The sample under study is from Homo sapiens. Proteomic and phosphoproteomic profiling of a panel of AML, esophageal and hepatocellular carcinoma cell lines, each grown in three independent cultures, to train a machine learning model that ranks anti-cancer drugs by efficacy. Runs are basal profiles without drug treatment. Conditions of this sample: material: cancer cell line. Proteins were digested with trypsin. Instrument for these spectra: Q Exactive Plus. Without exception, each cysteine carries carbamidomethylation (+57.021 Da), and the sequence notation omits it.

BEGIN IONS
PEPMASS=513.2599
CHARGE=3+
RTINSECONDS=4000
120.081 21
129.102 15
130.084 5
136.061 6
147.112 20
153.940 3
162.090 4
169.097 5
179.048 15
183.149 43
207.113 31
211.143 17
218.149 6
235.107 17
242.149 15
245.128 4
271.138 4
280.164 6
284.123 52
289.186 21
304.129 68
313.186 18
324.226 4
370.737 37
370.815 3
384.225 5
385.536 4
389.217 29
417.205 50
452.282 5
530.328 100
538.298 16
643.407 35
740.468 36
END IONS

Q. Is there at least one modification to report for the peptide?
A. Reportable modification: yes; phosphorylation on S3.

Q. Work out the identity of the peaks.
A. y5 530.328, b3-H3PO4 304.129, int PAD 284.123, int LP-CO 183.149, y7++ 370.737, y7 740.468, y6 643.407, a2 207.113, y3 289.186, F immonium 120.081, y1 147.112, int LQA 313.186, int LP 211.143, b2 235.107, int LQ 242.149, y1-H2O 129.102, y2 218.149, y1-NH3 130.084, int LQAA 384.225, int PA 169.097, int PILQ 452.282, int PIL 324.226, int QAA 271.138

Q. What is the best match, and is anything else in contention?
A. SFS[+79.9663]LPADPILQAAK
Chance of being right: 98%